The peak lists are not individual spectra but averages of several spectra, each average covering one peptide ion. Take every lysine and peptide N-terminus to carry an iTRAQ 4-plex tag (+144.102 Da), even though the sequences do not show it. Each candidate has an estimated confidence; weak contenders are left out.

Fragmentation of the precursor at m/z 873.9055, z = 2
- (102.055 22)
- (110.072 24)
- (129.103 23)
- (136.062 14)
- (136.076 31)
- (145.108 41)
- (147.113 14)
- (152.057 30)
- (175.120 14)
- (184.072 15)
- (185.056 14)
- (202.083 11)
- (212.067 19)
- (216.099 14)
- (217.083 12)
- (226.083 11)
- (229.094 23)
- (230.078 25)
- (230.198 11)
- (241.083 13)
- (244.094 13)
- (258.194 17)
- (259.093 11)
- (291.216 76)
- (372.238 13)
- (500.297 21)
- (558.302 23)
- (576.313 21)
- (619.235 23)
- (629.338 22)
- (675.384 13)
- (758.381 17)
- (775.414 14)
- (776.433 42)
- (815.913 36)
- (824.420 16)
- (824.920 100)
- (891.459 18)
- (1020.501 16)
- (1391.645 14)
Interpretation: INQEEDTVS[+79.9663]SEK [about even]; else INQEEDTVSS[+79.9663]EK [about even]
Source protein: Dual specificity protein phosphatase YVH1 (YVH1, O77334)
Interpreted peaks (top candidate):
ion	m/z
imm. E	102.06
whole tag	145.11
DT internal	217.08
a1	230.20
EE-H2O internal	241.08
b1	258.19
EE internal	259.09
y1	291.22
b2	372.24
b3	500.30
y4-H3PO4	576.31
b4	629.34
y5-H3PO4	675.38
b5	758.38
y6-H3PO4	776.43
precursor-H3PO4++	824.92
y7-H3PO4	891.46
y8-H3PO4	1020.50
y11-H3PO4	1391.65

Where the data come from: The sample analysed here came from Plasmodium falciparum. Which fragmentation method? HCD.